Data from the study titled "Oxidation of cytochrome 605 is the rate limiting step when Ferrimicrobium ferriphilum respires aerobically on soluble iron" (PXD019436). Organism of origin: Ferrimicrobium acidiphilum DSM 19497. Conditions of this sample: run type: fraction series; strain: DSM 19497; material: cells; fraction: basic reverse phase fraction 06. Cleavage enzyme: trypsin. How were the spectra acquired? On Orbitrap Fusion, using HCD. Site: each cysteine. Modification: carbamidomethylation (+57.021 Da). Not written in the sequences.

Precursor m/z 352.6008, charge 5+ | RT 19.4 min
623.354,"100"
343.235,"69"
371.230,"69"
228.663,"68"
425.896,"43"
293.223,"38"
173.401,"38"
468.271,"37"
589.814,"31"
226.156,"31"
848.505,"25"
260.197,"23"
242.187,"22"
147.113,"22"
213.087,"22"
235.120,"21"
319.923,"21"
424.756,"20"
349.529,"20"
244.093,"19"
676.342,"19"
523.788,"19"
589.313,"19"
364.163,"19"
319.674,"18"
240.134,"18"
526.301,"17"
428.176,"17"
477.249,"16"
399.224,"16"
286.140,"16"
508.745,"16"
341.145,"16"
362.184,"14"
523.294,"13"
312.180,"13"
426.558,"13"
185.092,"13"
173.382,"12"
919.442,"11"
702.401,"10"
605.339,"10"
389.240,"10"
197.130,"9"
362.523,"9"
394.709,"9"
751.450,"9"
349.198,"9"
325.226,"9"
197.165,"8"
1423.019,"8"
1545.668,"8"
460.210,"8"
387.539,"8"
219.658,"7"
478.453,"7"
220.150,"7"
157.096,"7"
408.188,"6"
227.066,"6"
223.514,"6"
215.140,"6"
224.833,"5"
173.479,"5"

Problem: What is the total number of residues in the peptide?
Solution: Length: 15 residues.

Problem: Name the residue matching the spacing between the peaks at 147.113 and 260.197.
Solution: Spacing 113.084 -> leucine or isoleucine (L/I), residue mass 113.084.

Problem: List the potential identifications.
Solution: LKELPDQSPKPHEIK
ID confidence: 99%

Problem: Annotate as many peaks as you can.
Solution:
y1	147.113
SP-28 internal	157.096
SP internal	185.092
PD internal	213.087
PK internal	226.156
PH internal	235.120
b2	242.187
DQ internal	244.093
y2	260.197
y5^2	312.180
PDQ internal	341.145
a3	343.235
prec-17^5	349.198
PHE internal	364.163
b3	371.230
y3	389.240
y7^2	424.756
y11^3	425.896
PDQS internal	428.176
y8^2	468.271
PHEI internal	477.249
y9-18^2	523.294
y9-17^2	523.788
y4	526.301
PKPHE internal	589.313
y10^2	589.814
y5-18	605.339
y5	623.354
PKPHEI internal	702.401
y6	751.450
y7	848.505

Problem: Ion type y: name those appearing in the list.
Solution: y1, y2, y3, y4, y5, y6, y7, y8, y10 and y11.

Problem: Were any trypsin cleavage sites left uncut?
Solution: Yes, 1: after K2.

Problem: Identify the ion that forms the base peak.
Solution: What appears at m/z 623.354 is y5, namely the last 5 residues (PHEIK), charge 1+.

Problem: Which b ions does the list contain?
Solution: b2 and b3.